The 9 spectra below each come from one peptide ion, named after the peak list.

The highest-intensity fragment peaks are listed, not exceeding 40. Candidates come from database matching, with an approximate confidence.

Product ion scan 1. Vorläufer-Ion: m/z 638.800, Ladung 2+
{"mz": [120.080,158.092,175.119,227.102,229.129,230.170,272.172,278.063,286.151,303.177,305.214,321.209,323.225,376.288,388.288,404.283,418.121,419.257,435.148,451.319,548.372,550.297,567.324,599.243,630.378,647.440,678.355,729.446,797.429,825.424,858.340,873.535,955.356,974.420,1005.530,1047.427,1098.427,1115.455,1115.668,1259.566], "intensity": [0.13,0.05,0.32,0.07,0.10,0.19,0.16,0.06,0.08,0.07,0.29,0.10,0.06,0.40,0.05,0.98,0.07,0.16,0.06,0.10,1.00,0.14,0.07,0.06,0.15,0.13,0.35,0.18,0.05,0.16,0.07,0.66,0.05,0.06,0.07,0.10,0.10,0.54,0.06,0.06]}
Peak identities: 175.119 -> y1, 303.177 -> y2, 599.243 -> y4, 858.340 -> y6, 419.257 -> b1, 550.297 -> b2, 678.355 -> b3, 825.424 -> b4, 974.420 -> b5, 158.092 -> y1-NH3, 286.151 -> y2-NH3, 435.148 -> y3-NH3, 797.429 -> a4, 120.080 -> Imm-F, 305.214 -> whole tag
First choice: [+304.2071]-NMQFC[+45.9877]QR
Probability: 0.90

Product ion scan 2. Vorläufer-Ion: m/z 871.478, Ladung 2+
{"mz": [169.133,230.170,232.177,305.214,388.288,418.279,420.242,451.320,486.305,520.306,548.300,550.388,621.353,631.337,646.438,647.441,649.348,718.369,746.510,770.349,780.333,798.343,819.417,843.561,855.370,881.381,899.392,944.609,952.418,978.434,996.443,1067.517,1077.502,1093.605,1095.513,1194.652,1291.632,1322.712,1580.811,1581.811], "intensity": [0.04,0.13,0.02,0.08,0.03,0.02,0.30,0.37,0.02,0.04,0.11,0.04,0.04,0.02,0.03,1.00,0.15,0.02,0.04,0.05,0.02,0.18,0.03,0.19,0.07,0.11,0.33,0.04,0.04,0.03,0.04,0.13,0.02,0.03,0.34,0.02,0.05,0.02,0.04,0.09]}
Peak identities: 451.320 -> y1, 550.388 -> y2, 647.441 -> y3, 746.510 -> y4, 843.561 -> y5, 944.609 -> y6, 1093.605 -> y7, 1194.652 -> y8, 1322.712 -> y9, 420.242 -> b1, 548.300 -> b2, 649.348 -> b3, 798.343 -> b4, 899.392 -> b5, 996.443 -> b6, 1095.513 -> b7, 1291.632 -> b9, 631.337 -> b3-H2O, 780.333 -> b4-H2O, 881.381 -> b5-H2O, 978.434 -> b6-H2O, 1077.502 -> b7-H2O, 520.306 -> a2, 621.353 -> a3, 770.349 -> a4, 1067.517 -> a7, 305.214 -> whole tag
First choice: [+304.2071]-DQTC[+45.9877]TPVPVK[+304.2071]
Probability: 0.90

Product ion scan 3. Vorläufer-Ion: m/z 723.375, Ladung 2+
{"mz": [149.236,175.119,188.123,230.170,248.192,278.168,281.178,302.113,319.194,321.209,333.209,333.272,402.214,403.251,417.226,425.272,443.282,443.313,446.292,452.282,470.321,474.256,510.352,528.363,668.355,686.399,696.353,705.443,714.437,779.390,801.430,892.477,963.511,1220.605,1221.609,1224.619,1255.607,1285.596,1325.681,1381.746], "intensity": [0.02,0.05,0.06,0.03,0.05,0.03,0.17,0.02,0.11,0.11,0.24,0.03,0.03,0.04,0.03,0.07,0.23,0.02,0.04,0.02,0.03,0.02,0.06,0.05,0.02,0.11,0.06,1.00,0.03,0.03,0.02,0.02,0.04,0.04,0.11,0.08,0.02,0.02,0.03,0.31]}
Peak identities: 175.119 -> y1, 452.282 -> b1, 696.353 -> b3, 402.214 -> y3-NH3, 686.399 -> y6-CH4SO, 801.430 -> y7-CH4SO, 779.390 -> b4-CH4SO, 892.477 -> b5-CH4SO, 963.511 -> b6-CH4SO, 668.355 -> a3
First choice: (tmtpro)-FEDM(ox)IAPFR
Probability: 0.90
Intensity explained: 11%; Backbone bonds with an ion: 3 of 8; Residues the ladder does not order: E2-D3, M4-F8

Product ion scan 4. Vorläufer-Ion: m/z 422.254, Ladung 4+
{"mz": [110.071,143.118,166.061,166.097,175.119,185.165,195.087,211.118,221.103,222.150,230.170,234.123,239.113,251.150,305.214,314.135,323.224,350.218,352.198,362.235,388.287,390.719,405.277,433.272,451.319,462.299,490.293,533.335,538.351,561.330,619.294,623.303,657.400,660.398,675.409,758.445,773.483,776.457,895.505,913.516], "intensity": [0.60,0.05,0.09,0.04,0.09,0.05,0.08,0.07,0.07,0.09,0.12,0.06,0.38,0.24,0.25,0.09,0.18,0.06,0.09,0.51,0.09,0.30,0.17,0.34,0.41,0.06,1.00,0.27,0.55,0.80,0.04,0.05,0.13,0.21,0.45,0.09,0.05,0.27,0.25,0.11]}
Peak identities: 451.319 -> y1, 538.351 -> y2, 675.409 -> y3, 776.457 -> y4, 913.516 -> y5, 362.235 -> b1, 433.272 -> b2, 490.293 -> b3, 561.330 -> b4, 660.398 -> b5, 773.483 -> b6, 657.400 -> y3-H2O, 758.445 -> y4-H2O, 895.505 -> y5-H2O, 405.277 -> a2, 462.299 -> a3, 533.335 -> a4, 211.118 -> int(HT-CO), 221.103 -> int(HT-H2O), 239.113 -> int(HT), 251.150 -> int(IH), 350.218 -> int(VIH), 352.198 -> int(IHT), 110.071 -> Imm-H, 305.214 -> whole tag
First choice: (tmtpro)-GAGAVIHTHSK(tmtpro)
Probability: 0.99
Intensity explained: 84%; Backbone bonds with an ion: 10 of 10; Residues the ladder does not order: none

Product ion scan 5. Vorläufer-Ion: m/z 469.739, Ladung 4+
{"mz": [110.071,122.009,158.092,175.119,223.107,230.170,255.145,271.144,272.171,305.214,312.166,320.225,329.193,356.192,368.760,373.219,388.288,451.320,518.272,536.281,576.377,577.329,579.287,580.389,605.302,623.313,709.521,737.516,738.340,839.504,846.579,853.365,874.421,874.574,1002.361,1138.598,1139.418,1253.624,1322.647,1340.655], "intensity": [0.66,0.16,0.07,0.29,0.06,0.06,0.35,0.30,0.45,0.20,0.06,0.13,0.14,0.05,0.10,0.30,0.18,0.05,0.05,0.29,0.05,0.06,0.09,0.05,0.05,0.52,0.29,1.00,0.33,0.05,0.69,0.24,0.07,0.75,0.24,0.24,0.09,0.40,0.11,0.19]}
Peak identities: 175.119 -> y1, 272.171 -> y2, 373.219 -> y3, 536.281 -> y4, 623.313 -> y5, 738.340 -> y6, 853.365 -> y7, 1002.361 -> y8, 1139.418 -> y9, 737.516 -> b1, 874.574 -> b2, 1138.598 -> b4, 1253.624 -> b5, 1340.655 -> b6, 158.092 -> y1-NH3, 255.145 -> y2-NH3, 356.192 -> y3-NH3, 518.272 -> y4-H2O, 605.302 -> y5-H2O, 1322.647 -> b6-H2O, 709.521 -> a1, 846.579 -> a2, 110.071 -> Imm-H, 305.214 -> whole tag
First choice: [+304.2071]-K[+304.2071]HC[+45.9877]DDSYTPR
Probability: 0.90

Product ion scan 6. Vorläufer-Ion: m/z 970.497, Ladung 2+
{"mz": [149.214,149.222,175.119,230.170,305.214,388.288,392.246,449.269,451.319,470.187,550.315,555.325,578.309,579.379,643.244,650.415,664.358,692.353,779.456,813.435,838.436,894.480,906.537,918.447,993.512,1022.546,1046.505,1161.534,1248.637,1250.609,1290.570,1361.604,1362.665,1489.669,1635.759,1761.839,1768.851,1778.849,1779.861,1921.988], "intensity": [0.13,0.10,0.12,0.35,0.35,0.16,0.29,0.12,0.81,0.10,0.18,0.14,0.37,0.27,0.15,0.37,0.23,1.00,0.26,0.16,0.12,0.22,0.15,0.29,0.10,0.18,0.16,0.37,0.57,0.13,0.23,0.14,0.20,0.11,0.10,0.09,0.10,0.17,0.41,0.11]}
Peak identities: 451.319 -> y1, 579.379 -> y2, 650.415 -> y3, 779.456 -> y4, 894.480 -> y5, 1022.546 -> y6, 1248.637 -> y8, 392.246 -> b1, 449.269 -> b2, 578.309 -> b3, 692.353 -> b4, 918.447 -> b6, 1046.505 -> b7, 1161.534 -> b8, 1290.570 -> b9, 1361.604 -> b10, 1489.669 -> b11, 550.315 -> a3, 664.358 -> a4, 470.187 -> int(ENPE), 305.214 -> whole tag
First choice: (tmtpro)-SGENPEQDEAQK(tmtpro)
Probability: 0.99
Intensity explained: 69%; Backbone bonds with an ion: 10 of 11; Residues the ladder does not order: P5-E6

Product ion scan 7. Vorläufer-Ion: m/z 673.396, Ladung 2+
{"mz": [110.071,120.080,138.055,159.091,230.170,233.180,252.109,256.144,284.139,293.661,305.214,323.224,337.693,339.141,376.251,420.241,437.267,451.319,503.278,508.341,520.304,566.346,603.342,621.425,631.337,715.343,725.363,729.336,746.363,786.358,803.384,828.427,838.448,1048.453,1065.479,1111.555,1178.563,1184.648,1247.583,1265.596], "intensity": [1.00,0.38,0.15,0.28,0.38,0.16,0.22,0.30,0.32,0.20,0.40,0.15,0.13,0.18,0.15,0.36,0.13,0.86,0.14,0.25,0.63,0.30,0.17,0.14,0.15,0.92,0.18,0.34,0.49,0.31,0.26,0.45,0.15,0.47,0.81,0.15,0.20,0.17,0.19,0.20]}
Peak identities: 451.319 -> y1, 508.341 -> y2, 621.425 -> y3, 376.251 -> b1, 725.363 -> b4, 838.448 -> b5, 305.214 -> whole tag
First choice: [+304.2071]-AC[+45.9877]SLLGK[+304.2071]
Probability: 0.90

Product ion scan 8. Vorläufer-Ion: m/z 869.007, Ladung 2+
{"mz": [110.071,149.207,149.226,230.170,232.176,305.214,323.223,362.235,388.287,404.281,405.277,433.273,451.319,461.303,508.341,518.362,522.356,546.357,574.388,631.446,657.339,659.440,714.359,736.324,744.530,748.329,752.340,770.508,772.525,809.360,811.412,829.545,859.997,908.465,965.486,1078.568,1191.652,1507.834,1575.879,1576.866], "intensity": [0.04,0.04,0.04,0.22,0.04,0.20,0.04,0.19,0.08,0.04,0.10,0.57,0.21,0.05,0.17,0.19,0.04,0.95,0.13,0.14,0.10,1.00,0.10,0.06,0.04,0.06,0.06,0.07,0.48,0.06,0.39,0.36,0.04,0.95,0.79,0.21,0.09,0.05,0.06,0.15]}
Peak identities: 451.319 -> y1, 508.341 -> y2, 657.339 -> y3, 714.359 -> y4, 811.412 -> y5, 908.465 -> y6, 965.486 -> y7, 1078.568 -> y8, 1191.652 -> y9, 362.235 -> b1, 433.273 -> b2, 546.357 -> b3, 659.440 -> b4, 772.525 -> b5, 829.545 -> b6, 405.277 -> a2, 518.362 -> a3, 631.446 -> a4, 744.530 -> a5, 859.997 -> p-H2O 2+, 305.214 -> whole tag
First choice: [+304.2071]-GALLLGPPGC[+45.9877]GK[+304.2071]
Probability: 0.90

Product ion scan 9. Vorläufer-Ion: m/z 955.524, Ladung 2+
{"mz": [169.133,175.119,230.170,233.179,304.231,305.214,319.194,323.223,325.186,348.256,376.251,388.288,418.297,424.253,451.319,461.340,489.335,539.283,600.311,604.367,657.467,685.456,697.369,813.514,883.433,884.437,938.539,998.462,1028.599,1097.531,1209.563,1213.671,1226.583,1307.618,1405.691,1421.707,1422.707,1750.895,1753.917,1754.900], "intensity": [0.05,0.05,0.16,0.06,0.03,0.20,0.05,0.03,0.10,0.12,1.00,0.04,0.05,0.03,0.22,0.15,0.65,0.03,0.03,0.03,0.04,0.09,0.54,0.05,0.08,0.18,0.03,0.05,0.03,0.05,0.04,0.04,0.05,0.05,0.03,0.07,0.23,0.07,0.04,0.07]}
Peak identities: 451.319 -> y1, 600.311 -> y2, 697.369 -> y3, 883.433 -> y5, 998.462 -> y6, 1097.531 -> y7, 1421.707 -> y10, 376.251 -> b1, 489.335 -> b2, 685.456 -> b4, 813.514 -> b5, 1213.671 -> b9, 1307.618 -> y9-NH3, 348.256 -> a1, 461.340 -> a2, 325.186 -> int(PVQ), 424.253 -> int(PVQV), 539.283 -> int(PVQVD), 305.214 -> whole tag
First choice: [+304.2071]-AIPVQVDGEPC[+45.9877]K[+304.2071]
Probability: 0.90

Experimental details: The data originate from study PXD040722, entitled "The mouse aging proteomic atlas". This one is from Mus musculus. The proteins had been digested by trypsin. Data were collected on Orbitrap Fusion Lumos.